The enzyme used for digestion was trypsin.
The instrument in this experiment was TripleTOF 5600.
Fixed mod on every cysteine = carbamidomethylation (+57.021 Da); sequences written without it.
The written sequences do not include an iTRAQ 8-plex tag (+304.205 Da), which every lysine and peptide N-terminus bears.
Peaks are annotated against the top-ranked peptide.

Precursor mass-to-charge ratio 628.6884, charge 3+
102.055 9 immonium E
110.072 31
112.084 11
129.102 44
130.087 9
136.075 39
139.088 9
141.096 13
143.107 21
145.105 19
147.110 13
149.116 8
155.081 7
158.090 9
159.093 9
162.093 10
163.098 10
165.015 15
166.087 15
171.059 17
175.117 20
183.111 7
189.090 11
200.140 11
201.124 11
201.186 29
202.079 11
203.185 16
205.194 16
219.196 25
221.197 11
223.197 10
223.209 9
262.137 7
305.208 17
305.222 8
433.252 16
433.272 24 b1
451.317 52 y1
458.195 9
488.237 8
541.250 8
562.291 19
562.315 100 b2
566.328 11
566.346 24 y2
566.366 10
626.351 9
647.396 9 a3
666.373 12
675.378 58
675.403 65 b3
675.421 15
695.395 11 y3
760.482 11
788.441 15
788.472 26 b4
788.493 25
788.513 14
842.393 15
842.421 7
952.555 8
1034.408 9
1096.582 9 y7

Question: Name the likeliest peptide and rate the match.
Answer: QELILSNSEDK
Assignment confidence: 99%
Runners-up: none found

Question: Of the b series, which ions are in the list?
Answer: b1, b2, b3 and b4.

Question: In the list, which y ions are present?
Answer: y1, y2, y3 and y7.

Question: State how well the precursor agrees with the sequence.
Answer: Calculated m/z 628.6893 implies an error of -1.5 ppm.